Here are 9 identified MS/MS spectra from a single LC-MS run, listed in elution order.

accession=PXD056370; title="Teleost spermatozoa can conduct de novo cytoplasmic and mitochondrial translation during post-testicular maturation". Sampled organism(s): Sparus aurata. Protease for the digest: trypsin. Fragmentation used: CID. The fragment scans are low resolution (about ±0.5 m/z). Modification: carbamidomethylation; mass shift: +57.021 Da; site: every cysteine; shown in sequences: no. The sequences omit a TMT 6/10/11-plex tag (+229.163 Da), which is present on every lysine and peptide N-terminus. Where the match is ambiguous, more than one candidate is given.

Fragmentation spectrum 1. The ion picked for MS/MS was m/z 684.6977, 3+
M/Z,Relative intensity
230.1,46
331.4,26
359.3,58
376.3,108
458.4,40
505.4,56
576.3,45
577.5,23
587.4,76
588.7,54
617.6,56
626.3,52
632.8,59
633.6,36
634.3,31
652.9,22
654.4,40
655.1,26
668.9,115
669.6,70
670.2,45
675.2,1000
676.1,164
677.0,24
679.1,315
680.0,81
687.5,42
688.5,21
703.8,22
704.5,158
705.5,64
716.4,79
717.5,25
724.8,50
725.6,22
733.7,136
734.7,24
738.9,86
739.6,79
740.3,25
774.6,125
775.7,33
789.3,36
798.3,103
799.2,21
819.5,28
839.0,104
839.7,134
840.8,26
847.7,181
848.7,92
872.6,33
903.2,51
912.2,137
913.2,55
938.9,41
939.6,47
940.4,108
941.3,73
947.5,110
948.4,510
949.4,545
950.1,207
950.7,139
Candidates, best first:
1) EVEECKDQAEK	almost certain
Ions assigned:
376.3,y1
505.4,y2
576.3,y3
704.5,y4
819.5,y5
668.9,y7^2
733.7,y8^2
798.3,y9^2
847.7,y10^2
458.4,b2
587.4,b3
716.4,b4
675.2,b7^2
738.9,b8^2
774.6,b9^2
331.4,a1
679.1,prec-18^3
577.5,y3 M+1
705.5,y4 M+1
717.5,b4 M+1

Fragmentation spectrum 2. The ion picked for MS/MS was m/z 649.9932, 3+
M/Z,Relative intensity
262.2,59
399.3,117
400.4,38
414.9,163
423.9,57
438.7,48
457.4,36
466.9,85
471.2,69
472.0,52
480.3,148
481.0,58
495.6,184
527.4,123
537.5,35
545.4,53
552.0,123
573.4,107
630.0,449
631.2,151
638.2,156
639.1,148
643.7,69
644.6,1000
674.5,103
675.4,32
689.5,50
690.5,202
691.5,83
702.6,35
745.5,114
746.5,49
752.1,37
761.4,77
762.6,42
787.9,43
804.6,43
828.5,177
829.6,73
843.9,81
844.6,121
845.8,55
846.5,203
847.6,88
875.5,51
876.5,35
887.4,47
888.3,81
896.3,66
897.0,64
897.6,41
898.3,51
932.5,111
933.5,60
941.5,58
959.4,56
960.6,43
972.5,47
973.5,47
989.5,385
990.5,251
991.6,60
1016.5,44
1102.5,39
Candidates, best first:
1) ESVEATIGGNAYQHSR	almost certain
Ions assigned:
262.2,y2
399.3,y3
690.5,y5
761.4,y6
875.5,y7
932.5,y8
466.9,y8^2
989.5,y9
495.6,y9^2
1102.5,y10
552.0,y10^2
638.2,y12^2
752.1,y14^2
545.4,b3
674.5,b4
745.5,b5
846.5,b6
480.3,b7^2
537.5,b9^2
630.0,b11^2
843.9,b14^2
972.5,y9-17
828.5,b6-18
527.4,y4 or b3-18
400.4,y3 M+1
675.4,b4 M+1
691.5,y5 M+1
746.5,b5 M+1
762.6,y6 M+1
829.6,b6-18 M+1
847.6,b6 M+1
876.5,y7 M+1
933.5,y8 M+1
990.5,y9 M+1

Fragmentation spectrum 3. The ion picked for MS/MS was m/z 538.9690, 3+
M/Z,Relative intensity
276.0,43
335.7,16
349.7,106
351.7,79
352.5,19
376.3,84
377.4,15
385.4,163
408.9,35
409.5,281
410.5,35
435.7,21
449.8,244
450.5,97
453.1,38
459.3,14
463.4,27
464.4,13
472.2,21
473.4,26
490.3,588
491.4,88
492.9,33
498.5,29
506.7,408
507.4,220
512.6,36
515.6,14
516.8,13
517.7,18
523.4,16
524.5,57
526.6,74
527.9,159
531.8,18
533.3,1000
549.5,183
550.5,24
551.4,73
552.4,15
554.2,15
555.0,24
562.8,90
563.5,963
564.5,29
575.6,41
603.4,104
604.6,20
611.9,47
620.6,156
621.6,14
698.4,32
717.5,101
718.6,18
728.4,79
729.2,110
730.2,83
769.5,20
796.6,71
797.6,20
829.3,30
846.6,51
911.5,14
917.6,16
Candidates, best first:
1) SPHFAENINK	almost certain
Ions assigned:
376.3,y1
490.3,y2
603.4,y3
717.5,y4
846.6,y5
917.6,y6
551.4,b3
698.4,b4
349.7,b4^2
769.5,b5
385.4,b5^2
449.8,b6^2
506.7,b7^2
563.5,b8^2
620.6,b9^2
377.4,y1 M+1
491.4,y2 M+1
552.4,b3 M+1
604.6,y3 M+1
718.6,y4 M+1

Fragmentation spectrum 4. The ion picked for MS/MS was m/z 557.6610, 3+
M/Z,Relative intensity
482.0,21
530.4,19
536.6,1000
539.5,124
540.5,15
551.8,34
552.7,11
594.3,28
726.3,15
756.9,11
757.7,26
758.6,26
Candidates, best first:
1) VKFEDM(+15.99)AK	highly likely
Ions assigned:
594.3,y3
482.0,b4^2
539.5,b5^2
551.8,prec-18^3

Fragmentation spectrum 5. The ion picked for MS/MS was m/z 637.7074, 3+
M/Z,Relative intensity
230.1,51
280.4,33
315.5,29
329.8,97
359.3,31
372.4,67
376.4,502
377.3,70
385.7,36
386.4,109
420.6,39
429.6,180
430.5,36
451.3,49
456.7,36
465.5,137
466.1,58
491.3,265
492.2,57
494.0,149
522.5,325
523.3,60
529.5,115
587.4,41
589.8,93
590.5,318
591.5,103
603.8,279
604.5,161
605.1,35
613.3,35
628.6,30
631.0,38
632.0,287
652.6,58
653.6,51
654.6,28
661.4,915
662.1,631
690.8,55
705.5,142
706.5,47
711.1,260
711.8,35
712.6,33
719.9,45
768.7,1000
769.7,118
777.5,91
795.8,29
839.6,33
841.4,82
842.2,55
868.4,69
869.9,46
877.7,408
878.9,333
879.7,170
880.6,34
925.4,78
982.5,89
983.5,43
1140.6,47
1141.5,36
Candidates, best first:
1) KALSAGGYDVDK	almost certain
Ions assigned:
376.4,y1
491.3,y2
590.5,y3
705.5,y4
925.4,y6
982.5,y7
1140.6,y9
587.4,b1
329.8,b2^2
386.4,b3^2
465.5,b5^2
494.0,b6^2
522.5,b7^2
603.8,b8^2
661.4,b9^2
711.1,b10^2
768.7,b11^2
359.3,y1-17
632.0,prec-18^3
377.3,y1 M+1
492.2,y2 M+1
591.5,y3 M+1
706.5,y4 M+1
983.5,y7 M+1
1141.5,y9 M+1

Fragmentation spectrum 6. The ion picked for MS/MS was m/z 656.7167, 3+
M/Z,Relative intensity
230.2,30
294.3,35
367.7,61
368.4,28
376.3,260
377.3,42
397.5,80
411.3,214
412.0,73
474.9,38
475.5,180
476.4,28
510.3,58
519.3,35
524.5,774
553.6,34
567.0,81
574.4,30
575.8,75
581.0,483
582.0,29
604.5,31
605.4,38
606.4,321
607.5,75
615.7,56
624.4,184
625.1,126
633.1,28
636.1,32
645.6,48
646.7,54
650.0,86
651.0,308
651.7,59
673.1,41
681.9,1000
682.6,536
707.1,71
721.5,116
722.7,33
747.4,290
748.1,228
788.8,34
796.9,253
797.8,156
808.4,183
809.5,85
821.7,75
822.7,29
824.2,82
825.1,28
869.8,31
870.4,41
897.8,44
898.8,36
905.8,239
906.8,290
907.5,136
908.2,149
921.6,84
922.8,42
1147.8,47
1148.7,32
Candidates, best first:
1) KFSPEISDMVK	almost certain
Ions assigned:
376.3,y1
475.5,y2
606.4,y3
721.5,y4
808.4,y5
921.6,y6
1147.8,y8
574.4,y8^2
294.3,b1^2
367.7,b2^2
821.7,b3
411.3,b3^2
524.5,b5^2
581.0,b6^2
624.4,b7^2
681.9,b8^2
747.4,b9^2
796.9,b10^2
651.0,prec-18^3
377.3,y1 M+1
476.4,y2 M+1
607.5,y3 M+1
722.7,y4 M+1
809.5,y5 M+1
822.7,b3 M+1
922.8,y6 M+1
1148.7,y8 M+1

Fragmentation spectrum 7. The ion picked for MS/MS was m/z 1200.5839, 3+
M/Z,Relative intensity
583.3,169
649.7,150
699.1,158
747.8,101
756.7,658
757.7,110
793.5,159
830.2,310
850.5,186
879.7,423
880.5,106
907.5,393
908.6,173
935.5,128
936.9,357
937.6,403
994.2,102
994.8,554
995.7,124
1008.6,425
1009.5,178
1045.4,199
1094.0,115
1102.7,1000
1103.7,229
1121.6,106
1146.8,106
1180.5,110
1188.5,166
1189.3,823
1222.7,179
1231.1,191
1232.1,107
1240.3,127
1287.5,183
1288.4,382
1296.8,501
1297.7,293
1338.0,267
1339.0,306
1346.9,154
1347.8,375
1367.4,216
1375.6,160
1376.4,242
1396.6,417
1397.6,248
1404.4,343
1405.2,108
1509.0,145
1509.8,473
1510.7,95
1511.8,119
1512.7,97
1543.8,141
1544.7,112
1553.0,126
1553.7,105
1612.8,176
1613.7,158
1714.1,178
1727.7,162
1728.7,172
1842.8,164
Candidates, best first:
1) GILNNGHSFQVDFVDDTDSSTLTGGPISGTYR	almost certain
Ions assigned:
583.3,y5
793.5,y7
850.5,y8
907.5,y9
1008.6,y10
1121.6,y11
1222.7,y12
1612.8,y16
1727.7,y17
1842.8,y18
935.5,b7
649.7,b10^2
830.2,b13^2
879.7,b14^2
936.9,b15^2
994.8,b16^2
1189.3,b20^2
1240.3,b21^2
1296.8,b22^2
1375.6,b24^2
1404.4,b25^2
1553.0,b28^2
1231.1,b21-18^2
699.1,b11^2 or y14^2
756.7,b12^2 or y15^2
1045.4,b17^2 or y20^2
1102.7,y21^2 or b18^2
1396.6,y14 or b11
1511.8,y15 or b12
908.6,y9 M+1
1009.5,y10 M+1
1613.7,y16 M+1
1728.7,y17 M+1

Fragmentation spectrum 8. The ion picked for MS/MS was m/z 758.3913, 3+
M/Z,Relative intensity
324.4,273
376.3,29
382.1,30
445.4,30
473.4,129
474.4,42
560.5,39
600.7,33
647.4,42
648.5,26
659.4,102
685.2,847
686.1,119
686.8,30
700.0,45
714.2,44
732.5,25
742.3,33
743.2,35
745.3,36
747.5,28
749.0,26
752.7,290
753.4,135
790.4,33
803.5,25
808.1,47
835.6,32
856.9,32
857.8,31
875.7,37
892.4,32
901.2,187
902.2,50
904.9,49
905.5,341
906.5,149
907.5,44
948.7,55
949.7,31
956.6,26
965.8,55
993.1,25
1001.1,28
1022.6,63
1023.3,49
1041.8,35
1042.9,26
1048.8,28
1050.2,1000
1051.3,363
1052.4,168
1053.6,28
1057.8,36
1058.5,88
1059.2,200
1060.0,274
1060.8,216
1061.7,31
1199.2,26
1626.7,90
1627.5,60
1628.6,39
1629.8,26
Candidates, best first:
1) NESVMDFFQALDKDR	almost certain
Ions assigned:
647.4,y3
324.4,y3^2
875.7,y5
685.2,y9^2
742.3,y10^2
808.1,y11^2
901.2,y13^2
965.8,y14^2
473.4,b2
560.5,b3
659.4,b4
790.4,b5
905.5,b6
700.0,b10^2
1626.7,b12
1050.2,b14^2
747.5,b11-18^2
445.4,a2
752.7,prec-18^3
474.4,b2 M+1
906.5,b6 M+1
1627.5,b12 M+1

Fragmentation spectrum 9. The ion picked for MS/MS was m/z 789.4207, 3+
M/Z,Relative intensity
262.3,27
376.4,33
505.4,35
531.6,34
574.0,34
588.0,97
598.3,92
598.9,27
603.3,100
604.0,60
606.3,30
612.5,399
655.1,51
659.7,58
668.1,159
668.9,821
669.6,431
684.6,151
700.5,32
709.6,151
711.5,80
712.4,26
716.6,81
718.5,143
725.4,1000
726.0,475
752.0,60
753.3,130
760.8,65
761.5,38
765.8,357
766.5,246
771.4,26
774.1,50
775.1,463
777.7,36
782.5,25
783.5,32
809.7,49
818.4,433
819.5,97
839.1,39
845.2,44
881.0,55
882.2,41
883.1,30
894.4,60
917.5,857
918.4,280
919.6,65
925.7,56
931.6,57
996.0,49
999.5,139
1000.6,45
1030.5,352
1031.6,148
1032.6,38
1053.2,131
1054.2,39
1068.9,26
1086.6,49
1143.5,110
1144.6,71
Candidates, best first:
1) DILEALDSHLLPAAVMGESR	almost certain
Ions assigned:
262.3,y2
917.5,y9
1030.5,y10
1143.5,y11
684.6,y13^2
700.5,b4
771.4,b5
999.5,b7
1086.6,b8
612.5,b9^2
668.9,b10^2
725.4,b11^2
774.1,b12^2
809.7,b13^2
845.2,b14^2
1053.2,b18^2
716.6,b11-18^2
918.4,y9 M+1
1000.6,b7 M+1
1031.6,y10 M+1
1144.6,y11 M+1